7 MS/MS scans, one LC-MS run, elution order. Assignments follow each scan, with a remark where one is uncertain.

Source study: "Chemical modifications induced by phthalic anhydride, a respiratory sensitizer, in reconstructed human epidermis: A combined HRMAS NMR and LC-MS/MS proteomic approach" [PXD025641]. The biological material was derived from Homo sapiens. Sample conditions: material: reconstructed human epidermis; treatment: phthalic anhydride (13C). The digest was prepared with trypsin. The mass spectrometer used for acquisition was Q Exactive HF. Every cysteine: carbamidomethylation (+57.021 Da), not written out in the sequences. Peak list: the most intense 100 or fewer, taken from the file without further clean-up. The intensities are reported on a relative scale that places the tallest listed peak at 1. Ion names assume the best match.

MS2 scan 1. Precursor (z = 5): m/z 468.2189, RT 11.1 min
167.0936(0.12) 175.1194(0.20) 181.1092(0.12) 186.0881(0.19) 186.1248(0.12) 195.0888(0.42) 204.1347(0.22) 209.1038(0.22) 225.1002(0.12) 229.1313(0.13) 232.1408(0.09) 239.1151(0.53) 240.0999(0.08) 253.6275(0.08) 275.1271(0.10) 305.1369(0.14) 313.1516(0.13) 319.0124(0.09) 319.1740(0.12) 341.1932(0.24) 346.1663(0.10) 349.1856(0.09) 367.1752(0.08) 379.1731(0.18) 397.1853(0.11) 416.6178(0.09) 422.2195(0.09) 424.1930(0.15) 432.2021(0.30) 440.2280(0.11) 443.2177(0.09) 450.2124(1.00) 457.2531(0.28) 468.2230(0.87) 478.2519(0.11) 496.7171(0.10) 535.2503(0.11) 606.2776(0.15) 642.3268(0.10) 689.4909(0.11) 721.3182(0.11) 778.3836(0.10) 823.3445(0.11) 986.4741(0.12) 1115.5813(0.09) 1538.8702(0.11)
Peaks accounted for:
  167.09 a2
  186.12 y2-H2O
  195.09 b2
  204.13 y2
  341.19 y3
  346.17 internal HAH
  379.17 b4-H2O
  397.19 b4
  424.19 internal THGQ
  478.25 y4
  496.72 b10²⁺
  778.38 y6
  986.47 y8
Peptide: HGTTHGQTGDTTRHAHYHHGK isolated at M+1
Match probability: 75%
Lower-ranked matches: HGTTHGQ[Deamidated]TGDTTRHAHYHHGK (15%)
The 1 Da shift has two readings: isotope or deamidation.
Measured neutral mass: 2336.058 Da (M+1 peak)

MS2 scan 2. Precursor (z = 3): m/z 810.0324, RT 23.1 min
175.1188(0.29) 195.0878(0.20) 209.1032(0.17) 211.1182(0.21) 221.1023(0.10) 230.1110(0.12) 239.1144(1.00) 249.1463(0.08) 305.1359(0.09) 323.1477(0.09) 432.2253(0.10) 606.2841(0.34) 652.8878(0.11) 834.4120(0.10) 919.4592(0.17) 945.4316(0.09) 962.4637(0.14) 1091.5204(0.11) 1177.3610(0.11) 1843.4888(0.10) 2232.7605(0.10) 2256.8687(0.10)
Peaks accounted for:
  175.12 y1
  211.12 a2
  221.10 b2-H2O
  239.11 b2
  432.23 y4
  606.28 y6
  834.41 y8
  945.43 y9-NH3
  962.46 y9
  1091.52 y10
Peptide: HTQTSSGGQAASSHEQAR[Deamidated]SSAGER
Match probability: 40%
Lower-ranked matches: none close
Measured neutral mass: 2427.075 Da

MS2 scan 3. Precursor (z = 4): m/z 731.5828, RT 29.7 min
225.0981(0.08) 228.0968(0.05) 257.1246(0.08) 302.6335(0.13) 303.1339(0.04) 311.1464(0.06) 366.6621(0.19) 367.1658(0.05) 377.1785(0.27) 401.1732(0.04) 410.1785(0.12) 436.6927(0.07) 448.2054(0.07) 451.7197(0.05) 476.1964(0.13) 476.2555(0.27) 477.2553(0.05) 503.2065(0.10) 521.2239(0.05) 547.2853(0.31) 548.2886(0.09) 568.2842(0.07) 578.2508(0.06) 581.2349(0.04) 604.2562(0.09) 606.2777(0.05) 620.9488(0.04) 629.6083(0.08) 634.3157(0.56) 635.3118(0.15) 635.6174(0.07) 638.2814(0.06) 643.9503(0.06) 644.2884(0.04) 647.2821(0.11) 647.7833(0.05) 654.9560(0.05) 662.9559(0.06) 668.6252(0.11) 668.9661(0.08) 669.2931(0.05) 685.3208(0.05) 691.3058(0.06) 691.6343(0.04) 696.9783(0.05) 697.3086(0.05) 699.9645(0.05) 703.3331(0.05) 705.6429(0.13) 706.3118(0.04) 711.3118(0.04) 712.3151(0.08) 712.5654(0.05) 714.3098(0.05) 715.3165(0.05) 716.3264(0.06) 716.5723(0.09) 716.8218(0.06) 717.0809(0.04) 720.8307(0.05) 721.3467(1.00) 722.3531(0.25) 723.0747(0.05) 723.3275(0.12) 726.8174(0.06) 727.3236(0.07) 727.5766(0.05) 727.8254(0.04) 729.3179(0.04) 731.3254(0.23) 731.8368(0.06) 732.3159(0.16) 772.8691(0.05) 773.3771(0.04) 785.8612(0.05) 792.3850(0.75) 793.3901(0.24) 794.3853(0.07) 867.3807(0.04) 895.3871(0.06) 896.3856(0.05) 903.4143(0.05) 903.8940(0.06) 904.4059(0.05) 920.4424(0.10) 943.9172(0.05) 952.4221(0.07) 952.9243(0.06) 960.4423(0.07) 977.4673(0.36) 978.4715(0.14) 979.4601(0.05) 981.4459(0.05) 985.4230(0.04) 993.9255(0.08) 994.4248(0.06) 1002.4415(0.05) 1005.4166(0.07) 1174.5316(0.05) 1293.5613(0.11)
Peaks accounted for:
  225.10 internal HS
  257.12 internal QQ
  302.63 b6²⁺
  303.13 b6²⁺ isotope
  366.66 b7²⁺
  367.17 b7²⁺ isotope
  377.18 y3
  401.17 b8-H2O²⁺
  410.18 b8²⁺
  436.69 b9-H2O²⁺
  448.21 a5
  451.72 y9-H2O²⁺
  476.20 b5
  503.21 b10²⁺
  547.29 y5
  548.29 y5 isotope
  581.23 b12-H2O²⁺
  604.26 b6
  634.32 y6
  703.33 y7-H2O
  714.31 b7-H2O
  715.32 b7-H2O isotope
  716.33 b7-H2O 2nd isotope
  721.35 y7
  722.35 y7 isotope
  792.39 y8
  793.39 y8 isotope
  903.41 y9-NH3
  920.44 y9
  960.44 y10-NH3
  977.47 y10
  978.47 y10 isotope
  1005.42 b10
Peptide: HGSGHQQSADSSRHSATGRGQASSAVSDR isolated at M+2
Match probability: 70%
Lower-ranked matches: HGSGHQQSADSSRHSATGRGQ[Deamidated]ASSAVSDR isolated at M+1 (20%)
The 1 Da shift has two readings: isotope or deamidation.
Measured neutral mass: 2922.302 Da (M+2 peak)

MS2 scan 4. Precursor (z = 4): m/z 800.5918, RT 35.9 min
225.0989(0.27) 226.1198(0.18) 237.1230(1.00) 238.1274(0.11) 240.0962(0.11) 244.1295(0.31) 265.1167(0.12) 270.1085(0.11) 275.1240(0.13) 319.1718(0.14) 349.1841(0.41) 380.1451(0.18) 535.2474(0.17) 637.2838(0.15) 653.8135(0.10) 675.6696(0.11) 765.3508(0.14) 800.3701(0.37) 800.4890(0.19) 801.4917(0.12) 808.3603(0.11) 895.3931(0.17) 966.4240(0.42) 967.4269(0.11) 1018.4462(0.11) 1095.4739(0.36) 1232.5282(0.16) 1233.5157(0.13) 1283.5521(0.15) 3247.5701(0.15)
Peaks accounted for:
  225.10 internal HS
  237.12 a2
  238.13 a2 isotope
  244.13 internal DK
  265.12 b2
  275.12 internal HH
  349.18 y3
  380.15 b3
  535.25 y5
  637.28 b5
  765.35 b6
  808.36 y7
  895.39 y8
  966.42 y9
  967.43 y9 isotope
  1095.47 y10
  1232.53 y11
Peptide: TYDKEQSGDGSRHSGSHHHEASSWADSSR isolated at M+1
Match probability: 70%
Lower-ranked matches: TYDKEQ[Deamidated]SGDGSRHSGSHHHEASSWADSSR (20%)
The 1 Da shift has two readings: isotope or deamidation.
Measured neutral mass: 3198.338 Da (M+1 peak)

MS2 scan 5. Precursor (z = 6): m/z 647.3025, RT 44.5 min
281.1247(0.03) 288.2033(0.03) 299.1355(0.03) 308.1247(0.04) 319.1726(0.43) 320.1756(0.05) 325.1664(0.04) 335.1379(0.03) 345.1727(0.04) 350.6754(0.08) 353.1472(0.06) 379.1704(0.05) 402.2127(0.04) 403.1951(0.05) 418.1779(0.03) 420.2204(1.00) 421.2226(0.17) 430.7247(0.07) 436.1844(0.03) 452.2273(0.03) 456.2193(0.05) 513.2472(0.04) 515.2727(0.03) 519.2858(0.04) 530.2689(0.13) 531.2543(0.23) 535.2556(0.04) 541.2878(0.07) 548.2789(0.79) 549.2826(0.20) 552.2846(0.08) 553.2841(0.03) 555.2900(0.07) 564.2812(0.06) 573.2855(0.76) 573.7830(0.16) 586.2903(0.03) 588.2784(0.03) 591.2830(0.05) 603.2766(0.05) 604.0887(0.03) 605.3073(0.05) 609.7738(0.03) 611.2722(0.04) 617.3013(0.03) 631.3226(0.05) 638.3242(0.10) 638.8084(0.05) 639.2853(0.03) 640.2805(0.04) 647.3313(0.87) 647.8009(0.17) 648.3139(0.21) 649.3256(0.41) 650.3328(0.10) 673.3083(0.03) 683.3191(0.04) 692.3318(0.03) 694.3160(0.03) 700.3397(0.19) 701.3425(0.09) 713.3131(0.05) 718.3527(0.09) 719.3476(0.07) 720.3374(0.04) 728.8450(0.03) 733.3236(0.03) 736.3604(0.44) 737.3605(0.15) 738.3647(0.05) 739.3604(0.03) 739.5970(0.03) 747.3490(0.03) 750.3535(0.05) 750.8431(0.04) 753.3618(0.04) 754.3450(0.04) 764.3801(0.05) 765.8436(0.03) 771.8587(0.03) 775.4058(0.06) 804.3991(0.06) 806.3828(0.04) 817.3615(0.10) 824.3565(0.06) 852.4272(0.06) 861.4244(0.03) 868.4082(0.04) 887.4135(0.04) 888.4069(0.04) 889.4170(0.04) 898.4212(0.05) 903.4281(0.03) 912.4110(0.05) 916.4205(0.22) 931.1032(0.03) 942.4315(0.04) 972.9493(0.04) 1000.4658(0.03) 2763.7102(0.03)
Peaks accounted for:
  308.12 internal SGY
  319.17 y3
  320.18 y3 isotope
  325.17 y6²⁺
  345.17 b7-H2O²⁺
  353.15 b4-NH3
  402.21 y4-H2O
  403.20 y4-NH3
  420.22 y4
  421.22 y4 isotope
  436.18 internal YGQS
  452.23 b9-NH3²⁺
  530.27 y5-H2O
  531.25 y5-NH3
  548.28 y5
  549.28 y5 isotope
  552.28 b6-H2O
  553.28 b6-H2O isotope
  573.29 b11-NH3²⁺
  573.78 b11-NH3²⁺ isotope
  631.32 y6-H2O
  649.33 y6
  650.33 y6 isotope
  683.32 y13²⁺
  718.35 y7-H2O
  736.36 y7
  737.36 y7 isotope
  738.36 y7 2nd isotope
  747.35 b8-NH3
Peptide: QPGSTVHGRLETTHGQTGDTTRHGHSGYGQSTQTGSR isolated at M+2
Match probability: 30%
Lower-ranked matches: QPGSTVHGRLETTHGQ[Deamidated]TGDTTRHGHSGYGQSTQTGSR isolated at M+1 (25%)
The 1 Da shift has two readings: isotope or deamidation.
Measured neutral mass: 3877.771 Da (M+2 peak)

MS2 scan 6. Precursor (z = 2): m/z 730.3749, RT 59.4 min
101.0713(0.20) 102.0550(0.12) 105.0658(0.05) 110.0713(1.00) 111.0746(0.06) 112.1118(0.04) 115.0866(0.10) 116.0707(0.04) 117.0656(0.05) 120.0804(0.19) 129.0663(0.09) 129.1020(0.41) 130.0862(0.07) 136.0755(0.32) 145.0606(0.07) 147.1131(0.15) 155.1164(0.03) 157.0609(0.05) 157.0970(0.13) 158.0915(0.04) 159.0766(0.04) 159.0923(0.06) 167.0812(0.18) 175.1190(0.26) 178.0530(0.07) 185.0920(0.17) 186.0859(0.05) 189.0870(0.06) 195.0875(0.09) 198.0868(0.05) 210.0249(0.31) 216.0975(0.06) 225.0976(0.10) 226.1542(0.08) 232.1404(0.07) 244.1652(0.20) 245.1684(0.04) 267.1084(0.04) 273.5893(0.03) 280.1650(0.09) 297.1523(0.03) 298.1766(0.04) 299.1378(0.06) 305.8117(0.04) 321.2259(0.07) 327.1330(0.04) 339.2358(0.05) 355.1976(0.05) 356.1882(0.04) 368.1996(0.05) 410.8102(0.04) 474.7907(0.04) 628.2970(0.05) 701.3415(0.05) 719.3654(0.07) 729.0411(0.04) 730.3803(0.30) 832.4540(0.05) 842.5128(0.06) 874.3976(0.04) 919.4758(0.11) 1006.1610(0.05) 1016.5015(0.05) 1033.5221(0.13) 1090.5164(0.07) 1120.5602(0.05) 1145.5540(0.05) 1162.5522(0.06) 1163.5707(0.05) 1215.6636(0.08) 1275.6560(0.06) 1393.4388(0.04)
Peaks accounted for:
  102.06 immonium E
  157.10 a2
  158.09 y1-NH3
  167.08 b2-H2O
  175.12 y1
  185.09 b2
  232.14 y2
  280.17 b3-H2O
  298.18 b3
  628.30 b6
  719.37 y6
  832.45 y7
  919.48 y8
  1016.50 y9-NH3
  1033.52 y9
  1145.55 y10-NH3
  1275.66 y11
Peptide: [Delta:H(2)C(2)]-ASLENSLEETKGR
Match probability: 80%
Lower-ranked matches: none close
Measured neutral mass: 1458.735 Da

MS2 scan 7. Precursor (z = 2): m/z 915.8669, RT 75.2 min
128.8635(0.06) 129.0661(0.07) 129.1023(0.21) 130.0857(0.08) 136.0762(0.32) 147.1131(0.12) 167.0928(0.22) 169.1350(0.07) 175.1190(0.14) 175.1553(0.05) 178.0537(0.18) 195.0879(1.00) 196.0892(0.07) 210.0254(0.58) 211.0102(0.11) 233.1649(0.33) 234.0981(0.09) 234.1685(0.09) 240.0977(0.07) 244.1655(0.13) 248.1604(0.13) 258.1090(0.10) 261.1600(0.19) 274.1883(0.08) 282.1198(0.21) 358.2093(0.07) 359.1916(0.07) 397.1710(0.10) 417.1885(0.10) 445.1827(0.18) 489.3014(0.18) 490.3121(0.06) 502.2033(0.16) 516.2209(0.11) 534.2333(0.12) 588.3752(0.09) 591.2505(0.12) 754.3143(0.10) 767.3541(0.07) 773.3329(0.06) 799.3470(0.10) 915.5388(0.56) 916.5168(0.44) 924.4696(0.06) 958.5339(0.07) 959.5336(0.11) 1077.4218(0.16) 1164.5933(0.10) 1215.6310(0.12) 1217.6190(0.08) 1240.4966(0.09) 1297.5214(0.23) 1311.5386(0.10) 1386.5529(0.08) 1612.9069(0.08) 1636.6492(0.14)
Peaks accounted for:
  136.08 immonium Y
  167.09 a2
  195.09 b2
  196.09 b2 isotope
  282.12 b3
  397.17 y4
  417.19 a4
  445.18 b4
  502.20 b5
  516.22 y5-H2O
  534.23 y5
  591.25 y6
  754.31 y7
  799.35 b8
  1077.42 b10
  1240.50 b11
  1297.52 b12
  1311.54 y12-H2O
  1386.55 y13
  1636.65 y15
Peptide: HGSYGPAEYDYGHTGYG
Match probability: 99%
Lower-ranked matches: none close
Cleavages seen: 9 of 16
Measured neutral mass: 1829.719 Da
Specificity: one end was not made by the enzyme
Stretches of unproven order: H1-G2, P6-E8, Y9-D10, T14-G17